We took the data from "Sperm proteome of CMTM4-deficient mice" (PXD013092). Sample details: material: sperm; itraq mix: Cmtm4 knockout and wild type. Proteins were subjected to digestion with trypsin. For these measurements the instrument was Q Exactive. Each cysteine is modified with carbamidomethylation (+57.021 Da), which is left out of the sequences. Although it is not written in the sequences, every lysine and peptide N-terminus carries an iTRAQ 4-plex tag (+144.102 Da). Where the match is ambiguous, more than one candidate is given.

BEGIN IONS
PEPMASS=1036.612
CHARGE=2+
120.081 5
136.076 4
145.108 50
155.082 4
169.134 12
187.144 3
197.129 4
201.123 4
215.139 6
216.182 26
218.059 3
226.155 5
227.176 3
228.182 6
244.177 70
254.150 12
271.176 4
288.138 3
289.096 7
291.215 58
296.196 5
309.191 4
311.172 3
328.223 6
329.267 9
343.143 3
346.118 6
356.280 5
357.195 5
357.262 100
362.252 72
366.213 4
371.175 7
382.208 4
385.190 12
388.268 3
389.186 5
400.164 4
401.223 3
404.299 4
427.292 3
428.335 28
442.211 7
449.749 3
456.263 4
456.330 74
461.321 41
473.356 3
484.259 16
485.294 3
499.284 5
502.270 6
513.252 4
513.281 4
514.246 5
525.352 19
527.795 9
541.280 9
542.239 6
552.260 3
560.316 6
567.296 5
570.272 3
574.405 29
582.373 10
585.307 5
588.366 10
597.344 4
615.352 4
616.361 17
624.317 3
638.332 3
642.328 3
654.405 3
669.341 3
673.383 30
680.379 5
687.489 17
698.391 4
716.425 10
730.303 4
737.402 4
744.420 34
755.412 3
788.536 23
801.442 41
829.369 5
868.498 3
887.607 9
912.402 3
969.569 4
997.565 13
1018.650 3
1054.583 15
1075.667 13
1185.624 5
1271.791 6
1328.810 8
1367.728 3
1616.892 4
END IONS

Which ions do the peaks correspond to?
{"291.215": "y1", "362.252": "y2", "461.321": "y3", "574.405": "y4", "687.489": "y5", "788.536": "y6", "887.607": "y7", "1018.650": "y8", "1075.667": "y9", "1271.791": "y11", "1328.810": "y12", "1616.892": "y15", "244.177": "b1", "357.262": "b2", "456.330": "b3", "616.361": "b4", "673.383": "b5", "744.420": "b6", "801.442": "b7", "997.565": "b9", "1054.583": "b10", "1185.624": "b11", "1367.728": "b13-H2O", "216.182": "a1", "329.267": "a2", "428.335": "a3", "588.366": "a4", "716.425": "a6", "969.569": "a9", "155.082": "GP internal", "169.134": "PV-CO internal", "187.144": "TL-CO internal", "197.129": "PV internal", "201.123": "VT internal", "215.139": "TL internal", "218.059": "CG internal", "227.176": "LL internal", "254.150": "GPV internal", "288.138": "VGM internal", "289.096": "CGA internal", "311.172": "GPVG internal", "328.223": "TLL internal", "346.118": "CGAG internal", "385.190": "PVGM internal", "389.186": "GMVT internal", "427.292": "VTLL internal", "484.259": "PVGMV internal", "585.307": "PVGMVT internal", "145.108": "intact tag"}

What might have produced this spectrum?
VLVCGAGPVGMVTLLVAK
Est. probability: 0.99